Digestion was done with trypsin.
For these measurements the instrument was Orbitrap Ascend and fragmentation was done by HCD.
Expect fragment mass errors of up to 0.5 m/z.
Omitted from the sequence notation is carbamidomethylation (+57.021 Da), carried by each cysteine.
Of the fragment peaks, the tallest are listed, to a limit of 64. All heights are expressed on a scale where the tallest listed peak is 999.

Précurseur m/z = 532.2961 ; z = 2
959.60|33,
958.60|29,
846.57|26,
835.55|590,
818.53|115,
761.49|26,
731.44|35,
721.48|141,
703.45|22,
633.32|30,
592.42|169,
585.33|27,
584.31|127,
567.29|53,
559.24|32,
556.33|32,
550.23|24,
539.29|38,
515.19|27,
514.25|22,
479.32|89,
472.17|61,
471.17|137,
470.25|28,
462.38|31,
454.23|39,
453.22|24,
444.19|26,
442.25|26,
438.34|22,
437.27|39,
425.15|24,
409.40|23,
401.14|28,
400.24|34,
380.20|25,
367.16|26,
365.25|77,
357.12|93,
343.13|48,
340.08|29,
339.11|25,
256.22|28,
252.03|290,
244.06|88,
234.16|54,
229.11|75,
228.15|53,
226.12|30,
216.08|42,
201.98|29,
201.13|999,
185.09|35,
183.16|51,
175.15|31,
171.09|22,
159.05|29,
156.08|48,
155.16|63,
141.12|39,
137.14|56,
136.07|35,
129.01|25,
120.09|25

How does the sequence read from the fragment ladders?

Converting the precursor at m/z 532.2961 (2+) to neutral mass gives 1062.578 Da.

y ions: C-terminus first, starting mass water plus a proton (19.018):
y(n) 155.16: +136.14 = a gap that this step does not resolve
y(n) 252.03: +96.87 = P
y(n) 365.25: +113.22 = L/I
y(n) 479.32: +114.07 = N
y(n) 592.42: +113.10 = L/I
y(n) 721.48: +129.06 = E
y(n) 835.55: +114.07 = N
Subtracting the last y ion from MH+: 228.03 = perhaps D + L/I, or E + V, or M + P, or N + N (order unknown)

b series, N-terminal end first, starting from the mass of a proton (1.007):
b2 229.11: +228.10 = perhaps D + L/I, or E + V, or M + P, or N + N (order unknown)
b3 343.13: +114.02 = N
b5 585.33: +242.20 = perhaps E + L/I, or K/Q + N (order unknown)

Combined: (228.10 Da)NELNLP(136.14 Da). These steps give only the mass of each gap. Read L as L or I.

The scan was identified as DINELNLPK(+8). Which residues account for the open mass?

The gap of 228.10 is DI, calculated 228.111.
The gap of 136.14 is K(+8), calculated 136.109.
The peptide's calculated mass is 1062.580 Da.

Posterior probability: 0.99
Fragment annotation: y(1) = 155.16, y(2) = 252.03, y(3) = 365.25, y(4) = 479.32, y(5) = 592.42, y(6) = 721.48, y(7) = 835.55, b(2) = 229.11, b(3) = 343.13, b(5) = 585.33, y(1)-H2O = 137.14, y(2)-H2O = 234.16, y(4)-NH3 = 462.38, y(6)-H2O = 703.45, y(7)-NH3 = 818.53, b(4)-H2O = 454.23, b(5)-H2O = 567.29, a(2) = 201.13, a(4) = 444.19